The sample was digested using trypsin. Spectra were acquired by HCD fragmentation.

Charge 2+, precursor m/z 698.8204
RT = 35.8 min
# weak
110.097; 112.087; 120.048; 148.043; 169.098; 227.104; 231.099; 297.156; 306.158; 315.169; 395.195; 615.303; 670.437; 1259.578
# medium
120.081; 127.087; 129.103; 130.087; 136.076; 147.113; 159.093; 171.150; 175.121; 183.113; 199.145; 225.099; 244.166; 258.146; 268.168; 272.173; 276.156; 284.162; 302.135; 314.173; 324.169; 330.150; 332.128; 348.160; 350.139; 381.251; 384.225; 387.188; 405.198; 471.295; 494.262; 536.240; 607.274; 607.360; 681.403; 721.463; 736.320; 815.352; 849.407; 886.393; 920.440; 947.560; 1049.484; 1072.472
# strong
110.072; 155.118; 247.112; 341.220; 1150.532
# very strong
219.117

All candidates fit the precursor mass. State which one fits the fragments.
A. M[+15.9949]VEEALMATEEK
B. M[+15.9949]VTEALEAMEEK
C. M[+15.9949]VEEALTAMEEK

It's B: M[+15.9949]VTEALEAMEEK.

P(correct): 0.99
Assignments:
147.113	y1 +K
276.156	y2 +E
405.198	y3 +E
536.240	y4 +M
607.274	y5 +A
736.320	y6 +E
849.407	y7 +L
920.440	y8 +A
1049.484	y9 +E
1150.532	y10 +T
247.112	b2 +M[+15.9949]V
348.160	b3 +T
129.103	y1-H2O
130.087	y1-NH3
258.146	y2-H2O
387.188	y3-H2O
183.113	b2-CH4SO
284.162	b3-CH4SO
330.150	b3-H2O
120.048	a1
219.117	a2
231.099	int TE
302.135	int TEA
314.173	int EAL
332.128	int EAM